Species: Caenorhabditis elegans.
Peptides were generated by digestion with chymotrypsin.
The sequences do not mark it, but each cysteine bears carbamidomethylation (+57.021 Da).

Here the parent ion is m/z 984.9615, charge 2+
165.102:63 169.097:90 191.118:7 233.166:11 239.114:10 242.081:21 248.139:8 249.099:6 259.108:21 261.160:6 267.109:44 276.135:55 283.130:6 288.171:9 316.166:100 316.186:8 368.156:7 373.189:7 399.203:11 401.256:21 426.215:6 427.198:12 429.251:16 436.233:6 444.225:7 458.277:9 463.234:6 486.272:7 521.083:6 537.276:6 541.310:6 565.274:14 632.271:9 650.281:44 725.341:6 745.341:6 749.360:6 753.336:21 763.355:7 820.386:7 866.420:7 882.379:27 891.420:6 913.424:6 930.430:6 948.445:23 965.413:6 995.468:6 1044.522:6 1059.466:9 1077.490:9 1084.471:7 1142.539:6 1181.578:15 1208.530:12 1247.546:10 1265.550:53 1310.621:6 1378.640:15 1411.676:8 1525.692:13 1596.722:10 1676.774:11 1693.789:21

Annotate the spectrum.
316.166  int(PAF)
276.135  b2
1265.550  y12
650.281  y5
948.445  y9
1693.789  y16
259.108  b2-NH3
429.251  int(PAFI)
1378.640  y13
1525.692  y14
427.198  b4-NH3
1208.530  y11
1596.722  y15
1247.546  y12-H2O
1059.466  y10-H2O
632.271  y5-H2O
1077.490  y10
248.139  a2
820.386  y7
486.272  int(PAFIG)
373.189  b3
368.156  int(HET)
763.355  y6
444.225  b4
930.430  y9-H2O
891.420  y8
283.130  y2
426.215  b4-H2O
745.341  y6-H2O

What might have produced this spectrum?
FQPAFIGMEGAGIHETTY (confidence 99%)

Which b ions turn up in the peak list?
b2, b3 and b4.

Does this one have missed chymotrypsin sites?
The sequence shows 2: after F1 and F5.

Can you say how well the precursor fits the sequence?
Computed m/z 984.9617, giving -0.2 ppm error.